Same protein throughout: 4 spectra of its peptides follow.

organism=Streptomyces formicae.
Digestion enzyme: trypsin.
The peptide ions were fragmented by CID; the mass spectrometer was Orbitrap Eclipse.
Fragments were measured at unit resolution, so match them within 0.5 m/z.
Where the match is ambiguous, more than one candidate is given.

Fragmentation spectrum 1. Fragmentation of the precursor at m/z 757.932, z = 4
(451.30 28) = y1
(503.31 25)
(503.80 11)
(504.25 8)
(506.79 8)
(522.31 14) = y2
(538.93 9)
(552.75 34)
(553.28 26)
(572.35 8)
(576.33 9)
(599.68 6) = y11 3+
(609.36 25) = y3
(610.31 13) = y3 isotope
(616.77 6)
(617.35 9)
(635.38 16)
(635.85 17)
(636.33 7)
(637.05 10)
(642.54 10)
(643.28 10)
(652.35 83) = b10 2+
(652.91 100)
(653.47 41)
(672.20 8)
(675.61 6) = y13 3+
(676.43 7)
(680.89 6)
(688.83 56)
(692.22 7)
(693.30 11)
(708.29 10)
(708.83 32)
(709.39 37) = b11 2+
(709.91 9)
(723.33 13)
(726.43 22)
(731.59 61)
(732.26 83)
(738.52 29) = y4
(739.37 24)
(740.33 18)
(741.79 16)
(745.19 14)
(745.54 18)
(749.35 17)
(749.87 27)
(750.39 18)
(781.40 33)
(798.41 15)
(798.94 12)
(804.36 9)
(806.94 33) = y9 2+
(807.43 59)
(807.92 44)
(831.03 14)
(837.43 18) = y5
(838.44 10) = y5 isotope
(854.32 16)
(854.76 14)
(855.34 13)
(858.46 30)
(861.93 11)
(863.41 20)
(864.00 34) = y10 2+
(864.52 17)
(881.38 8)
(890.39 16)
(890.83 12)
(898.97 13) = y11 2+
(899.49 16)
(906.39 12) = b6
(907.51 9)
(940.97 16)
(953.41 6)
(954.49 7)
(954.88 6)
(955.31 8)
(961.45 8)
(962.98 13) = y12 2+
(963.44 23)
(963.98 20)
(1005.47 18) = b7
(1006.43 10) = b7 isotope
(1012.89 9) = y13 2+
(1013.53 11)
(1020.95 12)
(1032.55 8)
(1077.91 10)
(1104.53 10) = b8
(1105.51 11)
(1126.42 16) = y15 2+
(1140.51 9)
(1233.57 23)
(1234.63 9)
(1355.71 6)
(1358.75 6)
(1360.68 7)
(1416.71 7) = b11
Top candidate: [TMTpro]-TVDTGQVVQAINDNK[TMTpro]VESAK[TMTpro]
Chance of being right: 99%

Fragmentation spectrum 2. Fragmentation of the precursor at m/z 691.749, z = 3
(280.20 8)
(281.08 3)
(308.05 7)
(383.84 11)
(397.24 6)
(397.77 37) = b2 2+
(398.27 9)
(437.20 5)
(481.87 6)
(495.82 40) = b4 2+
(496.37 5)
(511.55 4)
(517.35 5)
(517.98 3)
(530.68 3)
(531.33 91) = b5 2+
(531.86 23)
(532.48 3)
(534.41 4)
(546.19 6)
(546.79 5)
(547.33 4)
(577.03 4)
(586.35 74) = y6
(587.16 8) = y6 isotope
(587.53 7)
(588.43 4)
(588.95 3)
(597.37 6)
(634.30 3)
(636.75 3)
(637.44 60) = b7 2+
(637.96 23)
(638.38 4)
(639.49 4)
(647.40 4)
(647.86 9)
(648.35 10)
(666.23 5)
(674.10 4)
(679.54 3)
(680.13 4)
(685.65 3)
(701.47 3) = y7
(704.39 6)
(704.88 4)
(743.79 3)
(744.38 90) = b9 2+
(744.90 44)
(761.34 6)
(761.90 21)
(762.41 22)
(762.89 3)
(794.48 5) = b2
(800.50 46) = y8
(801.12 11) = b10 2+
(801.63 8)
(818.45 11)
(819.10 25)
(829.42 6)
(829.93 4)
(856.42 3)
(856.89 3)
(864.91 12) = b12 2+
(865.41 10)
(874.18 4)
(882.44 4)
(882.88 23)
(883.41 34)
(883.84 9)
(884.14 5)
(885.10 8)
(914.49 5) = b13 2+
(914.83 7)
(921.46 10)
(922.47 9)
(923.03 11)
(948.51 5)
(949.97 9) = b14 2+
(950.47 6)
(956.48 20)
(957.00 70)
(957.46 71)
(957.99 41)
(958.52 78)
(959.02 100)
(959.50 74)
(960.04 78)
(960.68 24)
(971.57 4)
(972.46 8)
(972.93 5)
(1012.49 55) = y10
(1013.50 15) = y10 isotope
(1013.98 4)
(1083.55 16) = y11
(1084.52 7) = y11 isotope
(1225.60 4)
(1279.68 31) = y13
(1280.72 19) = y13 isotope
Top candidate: [TMTpro]-GK[TMTpro]PVAPDVDLGAVAR
Chance of being right: 99%

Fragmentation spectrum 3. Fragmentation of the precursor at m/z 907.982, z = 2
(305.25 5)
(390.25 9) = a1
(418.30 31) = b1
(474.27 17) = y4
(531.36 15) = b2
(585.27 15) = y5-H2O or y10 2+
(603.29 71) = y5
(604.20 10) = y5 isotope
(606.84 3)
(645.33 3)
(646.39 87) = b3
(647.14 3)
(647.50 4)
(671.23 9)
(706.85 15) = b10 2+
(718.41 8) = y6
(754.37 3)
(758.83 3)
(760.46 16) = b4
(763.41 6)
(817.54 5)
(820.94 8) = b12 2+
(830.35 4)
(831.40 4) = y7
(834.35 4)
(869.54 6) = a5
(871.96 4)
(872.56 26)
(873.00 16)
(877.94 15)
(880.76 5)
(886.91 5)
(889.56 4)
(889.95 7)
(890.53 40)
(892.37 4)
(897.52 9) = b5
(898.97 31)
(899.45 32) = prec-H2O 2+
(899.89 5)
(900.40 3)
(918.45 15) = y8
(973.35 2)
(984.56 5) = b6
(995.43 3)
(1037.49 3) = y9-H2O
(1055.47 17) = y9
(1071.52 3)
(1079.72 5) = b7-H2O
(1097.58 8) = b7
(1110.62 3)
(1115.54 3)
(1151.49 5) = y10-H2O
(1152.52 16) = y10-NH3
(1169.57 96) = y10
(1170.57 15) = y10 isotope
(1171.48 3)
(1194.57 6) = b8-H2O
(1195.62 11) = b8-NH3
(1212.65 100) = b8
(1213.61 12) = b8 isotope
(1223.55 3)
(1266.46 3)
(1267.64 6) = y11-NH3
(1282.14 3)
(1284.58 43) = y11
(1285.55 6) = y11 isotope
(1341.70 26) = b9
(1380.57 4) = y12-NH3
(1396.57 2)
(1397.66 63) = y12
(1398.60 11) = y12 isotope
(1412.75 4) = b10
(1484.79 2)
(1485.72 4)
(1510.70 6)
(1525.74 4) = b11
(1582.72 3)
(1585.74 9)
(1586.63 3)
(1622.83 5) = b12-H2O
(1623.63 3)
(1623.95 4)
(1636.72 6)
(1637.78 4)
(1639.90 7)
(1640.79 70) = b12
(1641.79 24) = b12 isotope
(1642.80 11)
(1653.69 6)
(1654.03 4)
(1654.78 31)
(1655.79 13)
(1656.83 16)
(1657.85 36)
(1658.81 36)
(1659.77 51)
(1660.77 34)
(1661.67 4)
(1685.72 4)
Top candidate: [TMTpro]-LIDNHSLDEAIDR
Chance of being right: 99%

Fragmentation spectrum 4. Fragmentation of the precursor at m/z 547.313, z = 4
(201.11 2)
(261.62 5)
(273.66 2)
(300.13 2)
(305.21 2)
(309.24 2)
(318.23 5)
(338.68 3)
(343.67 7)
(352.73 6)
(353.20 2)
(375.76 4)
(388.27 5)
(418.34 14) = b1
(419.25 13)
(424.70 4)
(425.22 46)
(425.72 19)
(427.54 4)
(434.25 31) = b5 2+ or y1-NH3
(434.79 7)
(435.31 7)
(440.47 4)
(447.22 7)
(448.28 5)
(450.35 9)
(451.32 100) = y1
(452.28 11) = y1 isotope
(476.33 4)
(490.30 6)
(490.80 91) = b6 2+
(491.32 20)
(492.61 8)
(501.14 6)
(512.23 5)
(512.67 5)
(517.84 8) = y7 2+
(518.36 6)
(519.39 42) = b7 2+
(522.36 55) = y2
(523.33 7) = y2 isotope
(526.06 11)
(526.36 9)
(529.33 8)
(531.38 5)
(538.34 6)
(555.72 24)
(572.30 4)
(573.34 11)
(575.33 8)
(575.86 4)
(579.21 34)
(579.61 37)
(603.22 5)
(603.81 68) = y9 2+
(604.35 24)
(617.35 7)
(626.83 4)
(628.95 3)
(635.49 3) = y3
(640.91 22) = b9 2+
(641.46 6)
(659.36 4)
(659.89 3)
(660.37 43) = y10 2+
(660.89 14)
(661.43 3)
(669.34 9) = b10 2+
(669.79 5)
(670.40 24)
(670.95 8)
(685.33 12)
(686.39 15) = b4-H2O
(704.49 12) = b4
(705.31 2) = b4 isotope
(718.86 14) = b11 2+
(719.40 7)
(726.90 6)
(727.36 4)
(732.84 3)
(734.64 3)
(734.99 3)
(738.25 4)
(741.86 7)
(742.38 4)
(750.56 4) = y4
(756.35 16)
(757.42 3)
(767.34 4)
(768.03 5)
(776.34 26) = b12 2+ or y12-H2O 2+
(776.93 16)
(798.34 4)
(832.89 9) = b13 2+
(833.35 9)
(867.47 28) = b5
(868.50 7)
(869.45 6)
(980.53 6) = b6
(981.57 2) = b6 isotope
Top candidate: [TMTpro]-IQASYIGDQGVDLAK[TMTpro]
Chance of being right: 99%

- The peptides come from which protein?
  ATP-dependent zinc metalloprotease FtsH (ftsH, A0A291QCN8).

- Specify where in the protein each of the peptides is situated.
  TVDTGQVVQAINDNKVESAK (25-44), IQASYIGDQGVDLAK (69-83), GKPVAPDVDLGAVAR (345-359), LIDNHSLDEAIDR (387-399).

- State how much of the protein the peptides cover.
  Of 663 residues, they cover 63 (10%).